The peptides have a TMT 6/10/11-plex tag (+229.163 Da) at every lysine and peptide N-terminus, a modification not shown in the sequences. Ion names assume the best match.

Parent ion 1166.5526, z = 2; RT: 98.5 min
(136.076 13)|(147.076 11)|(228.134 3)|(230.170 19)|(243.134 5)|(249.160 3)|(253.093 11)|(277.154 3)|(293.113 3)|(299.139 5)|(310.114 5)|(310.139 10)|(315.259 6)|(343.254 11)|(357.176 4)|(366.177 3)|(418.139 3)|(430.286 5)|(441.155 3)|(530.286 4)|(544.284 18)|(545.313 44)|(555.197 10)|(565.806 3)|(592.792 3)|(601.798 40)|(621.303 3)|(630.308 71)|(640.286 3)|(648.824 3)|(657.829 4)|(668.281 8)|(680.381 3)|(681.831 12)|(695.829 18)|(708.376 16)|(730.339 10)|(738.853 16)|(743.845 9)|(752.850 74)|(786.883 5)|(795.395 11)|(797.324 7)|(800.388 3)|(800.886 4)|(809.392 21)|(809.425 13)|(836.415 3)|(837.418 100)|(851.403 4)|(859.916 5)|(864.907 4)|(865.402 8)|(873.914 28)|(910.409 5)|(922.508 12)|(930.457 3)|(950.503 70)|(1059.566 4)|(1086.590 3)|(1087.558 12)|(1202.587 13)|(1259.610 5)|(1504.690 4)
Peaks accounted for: 147.076 y1, 310.139 y2, 343.254 b1, 430.286 b2, 545.313 b3, 708.376 b4, 837.418 b5, 950.503 b6, 1087.558 b7, 1202.587 b8, 601.798 b8^2+, 1259.610 b9, 630.308 b9^2+, 695.829 b10^2+, 1504.690 b11, 752.850 b11^2+, 809.392 b12^2+, 873.914 b13^2+, 930.457 b14^2+, 293.113 y2-NH3, 592.792 b8-H2O^2+, 621.303 b9-H2O^2+, 743.845 b11-H2O^2+, 800.388 b12-H2O^2+, 800.886 b12-NH3^2+, 864.907 b13-H2O^2+, 865.402 b13-NH3^2+, 315.259 a1, 680.381 a4, 809.425 a5, 922.508 a6, 1059.566 a7, 228.134 internal-NL, 243.134 internal-EI, 249.160 internal-LY-CO, 253.093 internal-HD, 277.154 internal-LY, 310.114 internal-HDG, 357.176 internal-NLE, 366.177 internal-IHD, 418.139 internal-DGMN, 441.155 internal-HDGM, 136.076 Imm-Y, 230.170 cleaved tag
Shortlist:
  LSDYEIHDGMNLELYYQ (confident)
Modified residues: only the fixed ones
Calculated mass: 2331.0932 Da
Intensity explained: 84%
Protein: Ubiquitin-like protein 5 (ubl, Q9V998)
Location: 57-73
Measured neutral mass: 2331.091 Da
Order not fixed by the main ion series: none

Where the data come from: The sample was taken from Drosophila melanogaster. Conditions of this sample: run type: fraction series; strain: w1118; material: thorax (skeletal muscle), male; mixed conditions: age 1 week and 8 weeks; fraction: 11. The proteins had been digested by trypsin. Acquired on Orbitrap Fusion with HCD.